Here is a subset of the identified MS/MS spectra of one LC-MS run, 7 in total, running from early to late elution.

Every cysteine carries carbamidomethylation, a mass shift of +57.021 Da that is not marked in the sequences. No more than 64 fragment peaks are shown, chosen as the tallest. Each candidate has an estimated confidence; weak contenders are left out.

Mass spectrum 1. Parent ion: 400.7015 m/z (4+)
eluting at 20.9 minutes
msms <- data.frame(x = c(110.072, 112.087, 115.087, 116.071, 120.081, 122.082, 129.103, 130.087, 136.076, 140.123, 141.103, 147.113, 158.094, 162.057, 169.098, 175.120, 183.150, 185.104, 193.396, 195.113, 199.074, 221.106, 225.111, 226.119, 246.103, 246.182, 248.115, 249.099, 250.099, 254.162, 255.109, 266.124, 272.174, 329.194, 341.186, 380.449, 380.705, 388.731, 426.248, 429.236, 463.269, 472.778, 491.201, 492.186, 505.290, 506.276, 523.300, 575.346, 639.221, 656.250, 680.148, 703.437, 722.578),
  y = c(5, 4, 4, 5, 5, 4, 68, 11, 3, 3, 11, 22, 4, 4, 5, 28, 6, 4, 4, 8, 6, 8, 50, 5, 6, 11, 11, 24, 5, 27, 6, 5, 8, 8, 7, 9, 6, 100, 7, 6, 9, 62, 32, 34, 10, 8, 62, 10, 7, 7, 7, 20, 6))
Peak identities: 388.731: y7++, 472.778: y9++, 523.300: y5, 492.186: b4-NH3, 491.201: b4-H2O, 175.120: y1, 254.162: y2-H2O, 249.099: b2-NH3, 141.103: PA-CO internal, 248.115: b2-H2O, 505.290: PRPPG internal, 195.113: PP internal, 506.276: y5-NH3, 272.174: y2, 329.194: y3, 656.250: b5, 639.221: b5-NH3, 426.248: y4, 246.103: b4-H2O++, 255.109: b4++, 110.072: H immonium, 266.124: b2, 169.098: PA internal, 158.094: y1-NH3, 112.087: R-NH3 immonium
Top hit: QHQDM[Oxidation]PAPRPPGPR (firm, 99%)
Residues the ladder does not order: Q1-H2, Q3-D4, P6-A7, P8-R9

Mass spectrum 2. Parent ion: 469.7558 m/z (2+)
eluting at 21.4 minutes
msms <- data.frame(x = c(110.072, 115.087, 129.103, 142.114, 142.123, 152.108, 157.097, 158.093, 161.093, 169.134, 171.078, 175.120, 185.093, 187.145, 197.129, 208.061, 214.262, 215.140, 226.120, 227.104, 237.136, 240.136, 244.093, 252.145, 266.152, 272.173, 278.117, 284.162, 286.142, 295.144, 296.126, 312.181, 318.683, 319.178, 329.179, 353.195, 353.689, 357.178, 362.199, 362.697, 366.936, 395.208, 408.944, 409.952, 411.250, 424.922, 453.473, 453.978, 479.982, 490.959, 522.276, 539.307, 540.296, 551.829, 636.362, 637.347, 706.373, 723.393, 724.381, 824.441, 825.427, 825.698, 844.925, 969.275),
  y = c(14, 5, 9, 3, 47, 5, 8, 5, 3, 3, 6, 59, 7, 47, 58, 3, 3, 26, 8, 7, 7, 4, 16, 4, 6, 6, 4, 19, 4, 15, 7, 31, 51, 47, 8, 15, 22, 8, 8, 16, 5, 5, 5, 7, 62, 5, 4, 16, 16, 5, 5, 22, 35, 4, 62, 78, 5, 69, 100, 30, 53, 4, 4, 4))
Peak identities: 724.381: y6, 637.347: y5, 411.250: y3, 175.120: y1, 197.129: b2-H2O, 825.427: y7, 187.145: a2, 319.178: y5++, 540.296: y4, 312.181: y2, 215.140: b2, 353.689: y6-H2O++, 284.162: b3-H2O, 362.697: y6++, 110.072: H immonium, 157.097: SP-CO internal, 227.104: PQ[Deamidated] internal, 185.093: SP internal, 237.136: VH internal, 706.373: y6-H2O, 158.093: y1-NH3, 286.142: TSP internal
Top hit: ITSPQ[Deamidated]VHR (firm, 99%)
Residues the ladder does not order: none

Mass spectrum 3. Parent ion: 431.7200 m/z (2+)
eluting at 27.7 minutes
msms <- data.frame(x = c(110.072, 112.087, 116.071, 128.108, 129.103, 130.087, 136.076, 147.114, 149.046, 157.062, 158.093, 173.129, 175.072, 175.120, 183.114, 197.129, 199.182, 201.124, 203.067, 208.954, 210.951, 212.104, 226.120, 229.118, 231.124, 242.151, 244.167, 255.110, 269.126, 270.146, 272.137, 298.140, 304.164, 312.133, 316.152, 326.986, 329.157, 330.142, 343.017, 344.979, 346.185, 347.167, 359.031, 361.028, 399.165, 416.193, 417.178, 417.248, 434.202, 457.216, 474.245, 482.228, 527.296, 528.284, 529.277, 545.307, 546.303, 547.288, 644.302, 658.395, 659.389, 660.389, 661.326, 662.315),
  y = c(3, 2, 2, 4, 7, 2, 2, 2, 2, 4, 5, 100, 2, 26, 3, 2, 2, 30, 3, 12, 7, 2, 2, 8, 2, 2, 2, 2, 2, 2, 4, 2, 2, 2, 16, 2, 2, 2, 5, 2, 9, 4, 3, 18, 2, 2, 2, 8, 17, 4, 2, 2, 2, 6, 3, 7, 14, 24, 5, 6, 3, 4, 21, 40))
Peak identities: 173.129: a2, 662.315: y6, 201.124: b2, 175.120: y1, 547.288: y5, 434.202: y4, 316.152: b3, 229.118: LD internal, 644.302: y6-H2O, 158.093: y1-NH3, 347.167: y3, 272.137: y2-H2O, 529.277: y5-H2O, 183.114: b2-H2O, 417.178: y4-NH3, 112.087: R-NH3 immonium, 298.140: b3-H2O, 329.157: y3-H2O, 330.142: y3-NH3, 416.193: y4-H2O
Top hit: SLDLSGN[Deamidated]R (firm, 99%)
Residues the ladder does not order: S1-L2, G6-N7

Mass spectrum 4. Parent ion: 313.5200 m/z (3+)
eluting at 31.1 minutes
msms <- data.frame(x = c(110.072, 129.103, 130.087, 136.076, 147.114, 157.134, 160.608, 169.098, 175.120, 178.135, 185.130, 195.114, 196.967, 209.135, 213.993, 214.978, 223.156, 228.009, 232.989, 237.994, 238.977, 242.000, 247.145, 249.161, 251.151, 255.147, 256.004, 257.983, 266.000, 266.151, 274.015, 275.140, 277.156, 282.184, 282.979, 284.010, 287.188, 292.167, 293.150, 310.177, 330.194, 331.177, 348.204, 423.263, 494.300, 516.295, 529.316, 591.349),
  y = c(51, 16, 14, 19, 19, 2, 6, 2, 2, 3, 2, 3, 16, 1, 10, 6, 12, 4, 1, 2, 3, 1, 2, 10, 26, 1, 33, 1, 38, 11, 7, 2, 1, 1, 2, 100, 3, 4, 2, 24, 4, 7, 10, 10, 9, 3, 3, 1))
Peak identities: 110.072: H immonium, 251.151: b2, 310.177: y2, 136.076: Y immonium, 147.114: y1, 129.103: y1-H2O, 130.087: y1-NH3, 223.156: a2, 266.151: PPA internal, 348.204: b3, 423.263: y3, 494.300: y4, 292.167: y2-H2O, 330.194: b3-H2O, 516.295: b5, 293.150: y2-NH3, 282.184: PAL internal, 591.349: y5
Top hit: HLPPALYK (firm, 99%)
Residues the ladder does not order: H1-L2

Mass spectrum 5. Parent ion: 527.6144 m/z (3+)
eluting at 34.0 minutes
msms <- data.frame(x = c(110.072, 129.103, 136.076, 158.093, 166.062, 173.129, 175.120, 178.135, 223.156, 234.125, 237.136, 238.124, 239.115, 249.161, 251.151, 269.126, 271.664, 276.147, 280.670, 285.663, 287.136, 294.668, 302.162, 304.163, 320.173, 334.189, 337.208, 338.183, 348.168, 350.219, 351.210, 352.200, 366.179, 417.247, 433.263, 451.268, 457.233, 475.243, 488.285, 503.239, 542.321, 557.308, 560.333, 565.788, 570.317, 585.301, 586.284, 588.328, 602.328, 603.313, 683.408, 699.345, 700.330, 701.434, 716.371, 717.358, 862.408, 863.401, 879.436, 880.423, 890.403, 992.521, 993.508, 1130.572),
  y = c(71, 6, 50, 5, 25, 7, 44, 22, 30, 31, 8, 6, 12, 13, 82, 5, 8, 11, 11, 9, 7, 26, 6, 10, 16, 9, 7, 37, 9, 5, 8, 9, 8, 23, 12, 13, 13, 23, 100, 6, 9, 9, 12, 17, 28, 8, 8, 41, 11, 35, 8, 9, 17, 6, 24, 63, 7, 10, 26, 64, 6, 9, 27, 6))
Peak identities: 488.285: y4, 251.151: b2, 110.072: H immonium, 880.423: y7, 717.358: y6, 136.076: Y immonium, 175.120: y1, 588.328: b5, 338.183: HTV internal, 603.313: y5, 223.156: a2, 570.317: b5-H2O, 993.508: y8, 294.668: b5++, 417.247: y3, 475.243: HTVH internal, 565.788: y9++, 700.330: y6-NH3, 320.173: HTV-H2O internal, 451.268: b4, 560.333: a5, 239.115: HT internal, 863.401: y7-NH3, 304.163: y2, 285.663: b5-H2O++, 352.200: b3, 334.189: b3-H2O, 699.345: y6-H2O, 351.210: b6++, 586.284: y5-NH3, 237.136: VH internal, 585.301: y5-H2O, 683.408: b6-H2O, 862.408: y7-H2O, 287.136: y2-NH3, 1130.572: y9, 302.162: y5++, 350.219: VHL internal, 158.093: y1-NH3
Top hit: LHTVHLYNN[Deamidated]ALER (good, 90%); or LHTVHLYN[Deamidated]NALER (speculative, 10%)
Residues the ladder does not order: L1-H2

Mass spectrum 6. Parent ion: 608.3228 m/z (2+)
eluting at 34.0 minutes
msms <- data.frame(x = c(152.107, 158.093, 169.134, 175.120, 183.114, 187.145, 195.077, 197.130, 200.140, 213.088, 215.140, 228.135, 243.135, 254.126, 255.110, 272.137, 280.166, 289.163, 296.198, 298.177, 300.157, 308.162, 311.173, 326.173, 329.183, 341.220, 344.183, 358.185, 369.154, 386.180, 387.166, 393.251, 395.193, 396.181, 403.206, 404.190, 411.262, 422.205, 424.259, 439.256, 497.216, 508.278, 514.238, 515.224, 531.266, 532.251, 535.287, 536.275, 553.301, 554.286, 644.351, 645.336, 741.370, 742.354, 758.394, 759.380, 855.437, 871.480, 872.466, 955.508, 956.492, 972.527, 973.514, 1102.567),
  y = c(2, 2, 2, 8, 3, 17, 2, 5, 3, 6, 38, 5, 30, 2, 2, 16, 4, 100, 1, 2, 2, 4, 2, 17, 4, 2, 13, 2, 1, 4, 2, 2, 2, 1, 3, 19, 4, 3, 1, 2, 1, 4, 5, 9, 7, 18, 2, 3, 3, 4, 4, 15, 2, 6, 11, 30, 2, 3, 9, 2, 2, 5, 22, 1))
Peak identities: 289.163: y2, 215.140: a2, 243.135: b2, 759.380: y6, 973.514: y8, 404.190: y3, 532.251: y4, 326.173: b3-H2O, 272.137: y2-NH3, 645.336: y5, 344.183: b3, 872.466: y7, 515.224: y4-NH3, 175.120: y1, 742.354: y6-NH3, 228.135: LN internal, 514.238: y4-H2O, 554.286: b5-NH3, 386.180: y3-H2O, 329.183: TLN internal, 200.140: LN-CO internal, 553.301: b5-H2O, 387.166: y3-NH3, 955.508: y8-H2O, 956.492: y8-NH3, 855.437: y7-NH3, 341.220: LNL internal, 439.256: b4-H2O, 311.173: TLN-H2O internal, 158.093: y1-NH3
Top hit: LETLNLQN[Deamidated]NR (firm, 98%)
Residues the ladder does not order: L1-E2

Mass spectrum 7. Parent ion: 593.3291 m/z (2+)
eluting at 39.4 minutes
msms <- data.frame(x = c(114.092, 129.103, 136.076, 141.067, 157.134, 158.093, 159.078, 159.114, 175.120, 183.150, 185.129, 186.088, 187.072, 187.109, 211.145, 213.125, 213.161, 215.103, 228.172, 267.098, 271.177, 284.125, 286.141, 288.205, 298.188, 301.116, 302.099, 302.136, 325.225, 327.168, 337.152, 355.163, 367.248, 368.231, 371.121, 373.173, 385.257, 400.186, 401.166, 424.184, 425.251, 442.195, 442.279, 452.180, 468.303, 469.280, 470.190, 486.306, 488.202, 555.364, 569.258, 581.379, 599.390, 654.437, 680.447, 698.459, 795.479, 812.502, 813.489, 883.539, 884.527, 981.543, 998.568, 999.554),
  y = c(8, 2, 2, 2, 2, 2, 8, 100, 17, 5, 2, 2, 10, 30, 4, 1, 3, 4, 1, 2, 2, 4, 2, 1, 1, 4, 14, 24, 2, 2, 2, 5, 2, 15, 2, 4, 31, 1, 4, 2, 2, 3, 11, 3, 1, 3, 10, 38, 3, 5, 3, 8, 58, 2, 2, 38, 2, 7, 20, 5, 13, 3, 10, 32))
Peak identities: 159.114: a2, 599.390: y5, 486.306: y4, 698.459: y6, 999.554: y9, 385.257: y3, 187.109: b2, 302.136: b3, 813.489: y7, 175.120: y1, 368.231: y3-NH3, 302.099: DAN[Deamidated] internal, 884.527: y8, 187.072: DA internal, 470.190: b5-H2O, 581.379: y5-H2O, 159.078: DA-CO internal, 183.150: PI-CO internal, 355.163: b4-H2O, 215.103: VD internal, 373.173: b4, 284.125: b3-H2O, 211.145: PI internal, 401.166: VDAN[Deamidated] internal, 981.543: y9-H2O, 488.202: b5, 469.280: y4-NH3, 569.258: b6-H2O, 213.161: VL internal, 286.141: VDA internal, 680.447: y6-H2O, 795.479: y7-H2O, 367.248: y3-H2O, 271.177: y2-NH3, 158.093: y1-NH3, 288.205: y2
Top hit: SVDAN[Deamidated]VLTPIR (firm, 99%)
Residues the ladder does not order: S1-V2

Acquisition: Sample source (organism): Homo sapiens. Cleavage enzyme: trypsin. Precursor fragmentation: HCD.